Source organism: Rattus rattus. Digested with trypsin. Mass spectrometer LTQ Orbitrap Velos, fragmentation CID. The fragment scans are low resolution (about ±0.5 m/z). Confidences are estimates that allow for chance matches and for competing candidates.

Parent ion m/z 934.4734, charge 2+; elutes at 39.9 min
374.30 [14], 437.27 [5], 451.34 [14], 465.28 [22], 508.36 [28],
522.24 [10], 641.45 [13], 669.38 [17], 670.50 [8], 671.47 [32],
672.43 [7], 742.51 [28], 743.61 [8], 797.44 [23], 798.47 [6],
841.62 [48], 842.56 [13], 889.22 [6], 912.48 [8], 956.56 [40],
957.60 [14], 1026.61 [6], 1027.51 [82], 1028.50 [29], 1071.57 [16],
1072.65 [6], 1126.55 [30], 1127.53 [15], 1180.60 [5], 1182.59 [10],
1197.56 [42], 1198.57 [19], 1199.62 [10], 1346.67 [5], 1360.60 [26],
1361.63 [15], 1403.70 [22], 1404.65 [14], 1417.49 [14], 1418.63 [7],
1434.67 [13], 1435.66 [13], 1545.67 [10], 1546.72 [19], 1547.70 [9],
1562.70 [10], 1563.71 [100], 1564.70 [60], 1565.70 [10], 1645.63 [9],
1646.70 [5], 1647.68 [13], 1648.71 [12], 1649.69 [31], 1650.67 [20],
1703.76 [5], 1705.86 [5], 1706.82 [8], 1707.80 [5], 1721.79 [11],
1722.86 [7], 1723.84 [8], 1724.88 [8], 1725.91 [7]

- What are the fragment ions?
  y1: 451.34
y2: 508.36
y3: 671.47
y4: 742.51
y5: 841.62
y6: 956.56
y7: 1071.57
y8: 1199.62
y9: 1346.67
y10: 1403.70
b1: 465.28
b2: 522.24
b3: 669.38
b4: 797.44
b5: 912.48
b6: 1027.51
b7: 1126.55
b8: 1197.56
b9: 1360.60
y8-NH3: 1182.59
b8-NH3: 1180.60
a1: 437.27
a3: 641.45
b3 isotope: 670.50
y3 isotope: 672.43
y4 isotope: 743.61
b4 isotope: 798.47
y5 isotope: 842.56
y6 isotope: 957.60
b6 isotope: 1028.50
y7 isotope: 1072.65
b7 isotope: 1127.53
b8 isotope: 1198.57
b9 isotope: 1361.63
y10 isotope: 1404.65

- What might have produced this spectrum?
  #1 [iTRAQ8plex]-C[Carbamidomethyl]GFQDDVAYGK[iTRAQ8plex]: 99%

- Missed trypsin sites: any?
  Zero.

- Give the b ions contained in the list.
  b1, b2, b3, b4, b5, b6, b7, b8 and b9.

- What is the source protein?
  Unconventional myosin-Id (Myo1d, Q63357, Rattus norvegicus), residues 666 to 676.